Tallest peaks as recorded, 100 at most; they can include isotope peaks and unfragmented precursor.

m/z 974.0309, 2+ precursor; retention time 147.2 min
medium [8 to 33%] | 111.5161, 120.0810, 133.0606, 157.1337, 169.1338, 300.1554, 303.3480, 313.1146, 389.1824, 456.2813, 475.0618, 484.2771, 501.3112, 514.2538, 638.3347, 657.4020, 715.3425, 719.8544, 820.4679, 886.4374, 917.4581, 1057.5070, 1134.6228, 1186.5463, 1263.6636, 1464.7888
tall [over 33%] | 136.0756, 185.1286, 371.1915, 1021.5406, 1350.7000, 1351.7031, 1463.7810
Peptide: AIEGIISELSNYGVVNIR
Estimated confidence: 99%
Also possible: nothing close
Formula: C86H143N23O28
Monoisotopic mass: 1946.0473 Da
Explained intensity: 75%
Cleavages seen: 10 of 17
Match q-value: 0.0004
Neutral mass: 1946.047 Da
Stretches of unproven order: A1-I2, E3-G4, S10-N11, G13-V14, V15-R18
Matched peaks: immonium Y (136.0756) | a2 (157.1337) | b2 (185.1286) | internal IEG (300.1554) | b4 (371.1915) | a5 (456.2813) | b5 (484.2771) | y4 (501.3112) | y6 (657.4020) | y7 (820.4679) | y9 (1021.5406) | y10 (1134.6228) | y11 (1263.6636) | y12 (1350.7000) | y12 iso1 (1351.7031) | y13 (1463.7810) | y13 iso1 (1464.7888)

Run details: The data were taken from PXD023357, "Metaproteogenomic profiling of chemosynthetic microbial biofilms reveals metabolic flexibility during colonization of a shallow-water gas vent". Experimental condition: organism: microbial mat metagenome (Epsilon- and Gammaproteobacteria); material: filamentous microbial biofilm; setting: shallow-water marine gas vent, about 3 m depth; extract: total protein, Laemmli buffer and urea, in-gel trypsin digest; method: label-free nanoLC-MS/MS, C18, Q Exactive HF, data-dependent acquisition. Digestion of the proteins employed trypsin.